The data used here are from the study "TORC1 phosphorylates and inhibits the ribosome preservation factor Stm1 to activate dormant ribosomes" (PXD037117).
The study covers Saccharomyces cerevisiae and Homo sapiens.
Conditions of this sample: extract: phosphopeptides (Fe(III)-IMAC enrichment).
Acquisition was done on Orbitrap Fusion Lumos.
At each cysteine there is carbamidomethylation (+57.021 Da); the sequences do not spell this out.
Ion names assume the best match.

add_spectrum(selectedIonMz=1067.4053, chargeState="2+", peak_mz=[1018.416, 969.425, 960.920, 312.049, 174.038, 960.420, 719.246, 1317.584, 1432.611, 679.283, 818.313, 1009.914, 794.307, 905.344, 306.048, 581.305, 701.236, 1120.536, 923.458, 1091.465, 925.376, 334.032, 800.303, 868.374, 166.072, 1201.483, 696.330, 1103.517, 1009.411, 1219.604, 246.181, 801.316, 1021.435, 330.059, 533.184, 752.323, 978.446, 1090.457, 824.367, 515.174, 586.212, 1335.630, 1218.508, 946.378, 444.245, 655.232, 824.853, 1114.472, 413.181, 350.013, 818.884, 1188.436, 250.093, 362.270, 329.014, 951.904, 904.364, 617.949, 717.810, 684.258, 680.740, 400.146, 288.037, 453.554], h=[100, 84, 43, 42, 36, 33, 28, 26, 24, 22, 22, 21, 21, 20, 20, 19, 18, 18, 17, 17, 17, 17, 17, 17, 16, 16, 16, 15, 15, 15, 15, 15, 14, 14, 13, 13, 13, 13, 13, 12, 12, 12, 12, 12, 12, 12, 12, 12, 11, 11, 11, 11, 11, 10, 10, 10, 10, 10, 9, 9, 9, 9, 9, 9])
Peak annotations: {"y2": 246.18, "y3": 413.18, "y4-H3PO4": 444.25, "b6-H2O": 515.17, "b6": 533.18, "y5-H3PO4": 581.31, "b7-H2O": 586.21, "y5": 679.28, "y6-H3PO4": 696.33, "b8-H2O": 701.24, "b8": 719.25, "y13-H3PO4 2+": 752.32, "y6": 794.31, "b9-H2O": 800.30, "y13 2+": 801.32, "b9": 818.31, "y7-H2O": 904.36, "y7-NH3": 905.34, "y8-H3PO4": 923.46, "y17-H3PO4 2+": 925.38, "b10": 946.38, "prec-H3PO4 2+": 1018.42, "y8": 1021.44, "y9-H3PO4": 1090.46, "y9-H3PO4 M+1": 1091.47, "b12-H3PO4": 1114.47, "y9": 1188.44, "y10-H3PO4": 1218.51, "y11-H3PO4": 1317.58, "y12-H3PO4": 1432.61}
Likeliest peptide: GEDSGSADVQS(ph)VQDHES(ph)VK, 99%
Modified residues: phosphorylation on S11 and phosphorylation on S17
Formula: C78H126N24O42P2
Calculated monoisotopic mass: 2132.7937 Da
Precursor error: +1.1 ppm
Matched intensity: 48%
Bond coverage: 9 of 18
Measured neutral mass: 2132.796 Da